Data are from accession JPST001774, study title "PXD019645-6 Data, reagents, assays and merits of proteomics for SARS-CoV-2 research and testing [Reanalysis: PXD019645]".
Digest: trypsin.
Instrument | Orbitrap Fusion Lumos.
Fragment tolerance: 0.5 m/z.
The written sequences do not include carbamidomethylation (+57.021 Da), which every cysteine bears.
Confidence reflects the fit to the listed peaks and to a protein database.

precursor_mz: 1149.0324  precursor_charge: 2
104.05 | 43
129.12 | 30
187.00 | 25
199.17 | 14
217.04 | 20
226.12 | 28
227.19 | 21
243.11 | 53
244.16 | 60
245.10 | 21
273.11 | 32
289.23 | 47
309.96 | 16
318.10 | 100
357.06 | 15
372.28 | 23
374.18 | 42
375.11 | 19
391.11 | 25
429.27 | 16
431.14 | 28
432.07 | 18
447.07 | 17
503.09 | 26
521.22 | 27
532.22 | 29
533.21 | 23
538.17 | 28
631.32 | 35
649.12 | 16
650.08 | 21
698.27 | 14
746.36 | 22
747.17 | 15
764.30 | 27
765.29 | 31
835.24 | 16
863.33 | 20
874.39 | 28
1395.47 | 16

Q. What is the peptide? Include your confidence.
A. DAMLENQTPEFFQDVCKPK
Assignment confidence: 0.99

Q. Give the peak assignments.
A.
318.10: b3+
244.16: y2+
104.05: immonium M
631.32: y5+
129.12: y1-H2O+
532.22: y4+
874.39: y7+
431.14: b4+
226.12: y2-H2O+
187.00: b2+
372.28: y3+
746.36: y6+
698.27: y11++

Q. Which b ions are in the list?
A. b2, b3 and b4.